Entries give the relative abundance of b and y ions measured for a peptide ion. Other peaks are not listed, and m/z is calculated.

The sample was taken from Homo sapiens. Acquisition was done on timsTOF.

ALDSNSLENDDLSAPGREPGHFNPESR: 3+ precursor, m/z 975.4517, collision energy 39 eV
[262.151, 44] [y2], [387.187, 67] [b4], [588.262, 38] [b6], [701.346, 38] [b7], [740.358, 33] [y13^2+],
[775.877, 28] [y14^2+], [830.389, 19] [b8], [875.935, 50] [y16^2+], [933.448, 45] [y17^2+], [991.458, 50] [b19^2+],
[1040.491, 9] [y9], [1047.983, 44] [y19^2+], [1112.504, 42] [y20^2+], [1169.046, 43] [y21^2+], [1169.533, 32] [y10],
[1212.562, 100] [y22^2+], [1269.584, 26] [y23^2+]

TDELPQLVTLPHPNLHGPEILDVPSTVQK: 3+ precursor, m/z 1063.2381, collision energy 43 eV
[346.124, 100] [b3], [459.209, 45] [b4], [556.261, 28] [b5], [659.372, 52] [y6], [684.320, 58] [b6],
[721.388, 55] [b13^2+], [758.441, 51] [y7], [760.409, 73] [y14^2+], [778.409, 51] [b14^2+], [797.404, 41] [b7],
[896.472, 57] [b8], [922.499, 17] [y17^2+], [991.029, 20] [y18^2+], [1045.039, 40] [b19^2+], [1110.604, 34] [b10],
[1344.716, 51] [b12], [1365.253, 46] [y25^2+]

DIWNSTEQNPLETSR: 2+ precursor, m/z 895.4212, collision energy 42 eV
[363.199, 45] [y3], [415.198, 45] [b3], [492.241, 60] [y4], [529.241, 38] [b4], [616.273, 47] [b5],
[702.378, 100] [y6], [816.421, 52] [y7], [846.363, 33] [b7], [974.421, 43] [b8], [1174.570, 32] [y10],
[1261.602, 29] [y11]